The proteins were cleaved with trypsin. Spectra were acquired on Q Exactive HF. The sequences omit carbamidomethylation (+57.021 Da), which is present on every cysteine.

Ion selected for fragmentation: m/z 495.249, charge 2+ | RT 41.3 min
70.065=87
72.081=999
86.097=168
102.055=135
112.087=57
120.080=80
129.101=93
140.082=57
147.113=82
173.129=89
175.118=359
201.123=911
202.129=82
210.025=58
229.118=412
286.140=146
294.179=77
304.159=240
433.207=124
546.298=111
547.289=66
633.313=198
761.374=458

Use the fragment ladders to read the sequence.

The precursor is at m/z 495.249, its charge is 2+, and its neutral mass is 988.483 Da.

Reading from the C-terminal end, the y series starts at water plus a proton (19.018):
y1 175.118: +156.100 = R
y2 304.159: +129.041 = E
y3 433.207: +129.048 = E
y4 546.298: +113.091 = L/I
y5 633.313: +87.015 = S
y? 761.374: +128.061 = possibly Q, or A + G
From the last y ion up to MH+: 228.12 = possibly D + L/I, or E + V

Reading the b ions from the N-terminus, with a proton (1.007) as the start:
b2 229.118: +228.111 = possibly D + L/I, or E + V, or M + P
b3 286.140: +57.022 = G

Given the precursor mass, the b ion at 286.140 and the y ion at 633.313 break bonds that are 71.05 apart: A

So far the sequence reads <gap 228.111>GASLEER, with masses in place of the unread parts. L = Leu or Ile.

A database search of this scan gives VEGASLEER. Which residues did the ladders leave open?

228.111 = VE (calculated 228.111)
Its calculated mass is 988.483 Da, and the precursor gives 988.483.

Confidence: 99%
Peak identities: 72.081 = immonium V | 86.097 = immonium L/I | 102.055 = immonium E | 112.087 = immonium R-NH3 | 175.118 = y1 | 201.123 = a2 | 229.118 = b2 | 286.140 = b3 | 304.159 = y2 | 433.207 = y3 | 546.298 = y4 | 633.313 = y5 | 761.374 = y7